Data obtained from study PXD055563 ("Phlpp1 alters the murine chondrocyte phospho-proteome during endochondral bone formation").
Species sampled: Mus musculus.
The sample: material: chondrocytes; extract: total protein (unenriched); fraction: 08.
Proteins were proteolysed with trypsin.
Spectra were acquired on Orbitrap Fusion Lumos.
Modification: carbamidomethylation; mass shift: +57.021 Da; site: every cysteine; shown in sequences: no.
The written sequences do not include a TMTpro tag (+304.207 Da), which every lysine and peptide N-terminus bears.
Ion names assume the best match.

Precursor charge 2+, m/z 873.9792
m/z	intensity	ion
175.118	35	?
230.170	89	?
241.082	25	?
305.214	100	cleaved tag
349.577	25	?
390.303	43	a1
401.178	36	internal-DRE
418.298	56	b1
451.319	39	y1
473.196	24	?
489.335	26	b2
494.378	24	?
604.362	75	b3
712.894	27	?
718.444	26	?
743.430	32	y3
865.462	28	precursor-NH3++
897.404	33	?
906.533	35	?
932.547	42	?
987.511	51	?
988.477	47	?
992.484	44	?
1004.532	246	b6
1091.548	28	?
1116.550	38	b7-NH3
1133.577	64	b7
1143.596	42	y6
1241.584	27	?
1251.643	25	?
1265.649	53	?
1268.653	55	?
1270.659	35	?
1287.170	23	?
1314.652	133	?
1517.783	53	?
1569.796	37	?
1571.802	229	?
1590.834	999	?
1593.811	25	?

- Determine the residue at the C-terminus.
  Lysine, written K.

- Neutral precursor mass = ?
  It comes to 1745.944 Da, via (m/z − 1.00728) × 2.

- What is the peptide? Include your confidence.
  IADREDEYK (prob. 99%)

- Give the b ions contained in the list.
  b1, b2, b3, b6 and b7.